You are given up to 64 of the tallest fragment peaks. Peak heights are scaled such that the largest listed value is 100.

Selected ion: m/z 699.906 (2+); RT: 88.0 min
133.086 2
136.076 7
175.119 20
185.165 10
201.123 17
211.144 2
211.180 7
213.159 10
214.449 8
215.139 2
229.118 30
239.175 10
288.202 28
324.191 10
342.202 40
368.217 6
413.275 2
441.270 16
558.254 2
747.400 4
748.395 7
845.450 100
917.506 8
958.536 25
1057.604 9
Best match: EVLVIPPFTDIR
ID confidence: confident, 99%
Could also be: none close
Modifications: none
Formula: C66H107N15O18
Monoisotopic mass: 1397.7919 Da
Share of listed intensity explained: 86%
Observed mass: 1397.797 Da
Specificity: one end was not made by the enzyme
Marked peaks:
* 175.119 = y1
* 288.202 = y2
* 748.395 = y6
* 845.450 = y7
* 958.536 = y8
* 1057.604 = y9
* 229.118 = b2
* 342.202 = b3
* 441.270 = b4
* 324.191 = b3-H2O
* 201.123 = a2
* 413.275 = a4
* 185.165 = int. VL-CO
* 211.144 = int. IP
* 213.159 = int. VL
* 558.254 = int. PPFTD

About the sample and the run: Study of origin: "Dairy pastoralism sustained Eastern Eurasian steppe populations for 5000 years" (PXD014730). Experimental condition: organism: Homo sapiens (ancient); material: dental calculus; extract: demineralized, SP3 protein extraction. Proteolytic enzyme: trypsin. For these measurements the instrument was Q Exactive.